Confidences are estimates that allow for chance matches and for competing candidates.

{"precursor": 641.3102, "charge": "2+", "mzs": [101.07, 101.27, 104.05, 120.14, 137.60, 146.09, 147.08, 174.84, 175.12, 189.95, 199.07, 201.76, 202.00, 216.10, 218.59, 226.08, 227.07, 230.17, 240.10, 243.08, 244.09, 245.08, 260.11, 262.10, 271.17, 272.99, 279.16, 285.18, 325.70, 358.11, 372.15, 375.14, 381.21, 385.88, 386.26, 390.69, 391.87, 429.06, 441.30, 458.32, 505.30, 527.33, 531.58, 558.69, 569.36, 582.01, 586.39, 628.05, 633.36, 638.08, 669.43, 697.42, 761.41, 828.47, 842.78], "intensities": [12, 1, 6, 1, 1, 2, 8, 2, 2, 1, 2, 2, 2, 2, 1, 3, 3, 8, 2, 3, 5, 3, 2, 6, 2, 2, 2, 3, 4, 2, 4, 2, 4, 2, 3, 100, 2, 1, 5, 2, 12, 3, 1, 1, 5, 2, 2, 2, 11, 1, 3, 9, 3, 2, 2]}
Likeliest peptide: M[Oxidation]K[TMT6plex]QQMQDQ (99%)
Modified residues: oxidation on M1 and a TMT 6/10/11-plex tag on K2
Chemical formula: C48[13C]4H89N14[15N]O18S2
Calculated monoisotopic mass: 1280.6056 Da
Precursor mass error: +0.2 ppm
Explained intensity: 36%
Bonds covered: 5 of 7
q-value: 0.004
Source protein: Septin-5 (Septin5, Q9Z2Q6)
Residues: 362-369
Neutral mass: 1280.606 Da
Stretches of unproven order: M1-K2, M5-Q6
Peak labels: 505.30 (b2) | 101.07 (imm. Q) | 633.36 (b3) | 697.42 (b4-CH4SO) | 147.08 (y1) | 230.17 (intact tag) | 262.10 (y2) | 104.05 (imm. M) | 569.36 (b3-CH4SO) | 441.30 (b2-CH4SO) | 244.09 (y2-H2O) | 372.15 (y3-H2O) | 381.21 (b4(2+)) | 761.41 (b4) | 245.08 (y2-NH3)

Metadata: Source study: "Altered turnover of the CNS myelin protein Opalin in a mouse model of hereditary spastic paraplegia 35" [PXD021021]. Taxon: Mus musculus. Experimental condition: material: brain myelin; mixed conditions: wild type and FA2H knockout at 6, 13 and 17 months. Enzymatic digestion was performed using trypsin. Run on LTQ Orbitrap Velos. The peak lists were processed by MaxQuant, which moves fragments of known charge to their 1+ m/z.